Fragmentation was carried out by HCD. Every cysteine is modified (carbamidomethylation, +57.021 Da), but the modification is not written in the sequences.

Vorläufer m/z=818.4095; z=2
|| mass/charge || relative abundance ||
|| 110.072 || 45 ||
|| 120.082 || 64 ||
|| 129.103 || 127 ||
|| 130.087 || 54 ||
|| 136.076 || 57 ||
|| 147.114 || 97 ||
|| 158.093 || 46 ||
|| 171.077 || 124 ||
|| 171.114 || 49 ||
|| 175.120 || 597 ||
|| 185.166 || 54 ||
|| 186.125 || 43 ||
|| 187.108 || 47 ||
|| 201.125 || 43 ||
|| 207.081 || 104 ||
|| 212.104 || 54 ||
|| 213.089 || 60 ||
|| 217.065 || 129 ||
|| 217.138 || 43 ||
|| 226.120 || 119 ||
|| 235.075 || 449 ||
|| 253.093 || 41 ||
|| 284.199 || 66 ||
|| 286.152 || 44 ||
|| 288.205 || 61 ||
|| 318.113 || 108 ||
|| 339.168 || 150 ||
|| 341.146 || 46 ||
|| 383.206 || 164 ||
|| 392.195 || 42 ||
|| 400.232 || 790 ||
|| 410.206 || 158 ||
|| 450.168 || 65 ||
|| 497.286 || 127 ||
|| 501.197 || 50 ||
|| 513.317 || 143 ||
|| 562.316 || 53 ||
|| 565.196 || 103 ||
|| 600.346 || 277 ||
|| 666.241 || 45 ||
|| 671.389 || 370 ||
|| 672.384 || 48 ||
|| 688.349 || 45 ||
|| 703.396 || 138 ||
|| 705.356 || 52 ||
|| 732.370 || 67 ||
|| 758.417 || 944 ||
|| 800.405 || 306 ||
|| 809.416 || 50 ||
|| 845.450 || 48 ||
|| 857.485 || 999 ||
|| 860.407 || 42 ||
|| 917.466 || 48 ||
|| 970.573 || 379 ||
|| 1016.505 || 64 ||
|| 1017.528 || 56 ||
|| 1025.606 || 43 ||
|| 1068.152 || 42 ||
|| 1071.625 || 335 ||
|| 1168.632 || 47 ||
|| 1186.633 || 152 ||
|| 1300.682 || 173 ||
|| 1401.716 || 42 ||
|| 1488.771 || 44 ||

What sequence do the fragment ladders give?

The 2+ precursor ion, m/z 818.4095, has neutral mass 1634.804 Da.

y-ion series, C-terminus onward, starting at 19.018 (water plus a proton):
y1 175.120: +156.102 = R
y3 400.232: +225.112 = a gap consistent with P + Q
y4 513.317: +113.085 = L/I
y6 671.389: +158.072 = a gap consistent with A + S, or G + T
y7 758.417: +87.028 = S
y8 857.485: +99.068 = V
y9 970.573: +113.088 = L/I
y10 1071.625: +101.052 = T
y11 1186.633: +115.008 = D
y12 1300.682: +114.049 = N
y14 1488.771: +188.089 = a gap consistent with S + T
Interval from the last y ion to the full peptide (MH+): 147.04 = M(+15.99)

For the b series, read from the N-terminus and start from a proton (1.007):
b2 235.075: +234.068 = a gap consistent with M(+15.99) + S
b4 450.168: +215.093 = a gap consistent with N + T, or Q + S
b5 565.196: +115.028 = D
b6 666.241: +101.045 = T

Given the precursor mass, the b ion at 235.075 and the y ion at 1488.771 break bonds that are 87.03 apart: S
Given the precursor mass, the b ion at 235.075 and the y ion at 1300.682 break bonds that are 101.06 apart: T

Reading, N- to C-terminus: M(ox)STNDTLVS[158.072 Da]L[225.112 Da]R (unresolved stretches are given as masses). Each L may be isoleucine.

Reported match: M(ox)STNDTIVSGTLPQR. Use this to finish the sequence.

The gap of 158.072 is GT, calculated 158.069.
The gap of 225.112 is PQ, calculated 225.111.
Total: 1634.793 Da calculated, 1634.804 Da from the precursor.

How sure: 99%
Ion assignments: {"y1-NH3": 158.09, "b2-CH4SO": 171.08, "y1": 175.12, "VS internal": 187.11, "a2": 207.08, "b2-H2O": 217.07, "PQ internal": 226.12, "b2": 235.08, "y2-NH3": 286.15, "b3-H2O": 318.11, "y3-NH3": 383.21, "y3": 400.23, "b4": 450.17, "b5-CH4SO": 501.20, "y4": 513.32, "b5": 565.20, "b6": 666.24, "y6": 671.39, "y7": 758.42, "y8": 857.49, "y9": 970.57, "y10": 1071.63, "y11-H2O": 1168.63, "y11": 1186.63, "y12": 1300.68, "y14": 1488.77}